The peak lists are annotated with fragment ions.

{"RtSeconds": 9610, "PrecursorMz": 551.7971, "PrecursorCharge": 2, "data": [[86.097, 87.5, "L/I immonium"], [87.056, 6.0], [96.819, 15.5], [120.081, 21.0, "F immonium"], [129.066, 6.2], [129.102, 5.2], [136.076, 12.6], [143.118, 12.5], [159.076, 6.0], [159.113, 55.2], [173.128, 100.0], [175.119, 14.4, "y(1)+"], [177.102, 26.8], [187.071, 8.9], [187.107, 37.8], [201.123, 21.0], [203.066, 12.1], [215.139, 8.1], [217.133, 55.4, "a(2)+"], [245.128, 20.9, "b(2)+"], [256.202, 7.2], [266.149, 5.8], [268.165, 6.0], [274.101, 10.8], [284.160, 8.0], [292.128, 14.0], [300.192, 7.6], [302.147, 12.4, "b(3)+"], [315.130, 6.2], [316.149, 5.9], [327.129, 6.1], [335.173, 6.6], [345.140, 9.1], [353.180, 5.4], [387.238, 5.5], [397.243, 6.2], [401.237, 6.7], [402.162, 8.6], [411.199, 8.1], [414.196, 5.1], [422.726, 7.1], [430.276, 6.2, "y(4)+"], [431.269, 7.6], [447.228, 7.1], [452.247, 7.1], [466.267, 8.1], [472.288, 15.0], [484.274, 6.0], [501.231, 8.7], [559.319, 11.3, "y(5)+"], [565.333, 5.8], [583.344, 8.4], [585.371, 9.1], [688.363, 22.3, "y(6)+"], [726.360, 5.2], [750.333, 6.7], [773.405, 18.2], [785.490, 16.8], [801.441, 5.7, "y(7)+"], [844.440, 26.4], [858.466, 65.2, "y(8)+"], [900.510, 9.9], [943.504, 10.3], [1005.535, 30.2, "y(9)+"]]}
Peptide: PFGLEELAAR
Certainty: secure, 99%
PTMs: none | Theoretical neutral mass: 1101.5819 Da | Share of listed intensity explained: 35% | Bonds covered: 7 of 9 | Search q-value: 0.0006 | Precursor neutral mass: 1101.580 Da | Residues whose order the peaks leave open: L7-A9

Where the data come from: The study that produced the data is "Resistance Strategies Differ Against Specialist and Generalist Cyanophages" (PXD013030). Sample conditions: organism: Synechococcus; treatment: uninfected. For digestion, trypsin was used. The mass spectrometer used was Q Exactive, with HCD as the fragmentation method.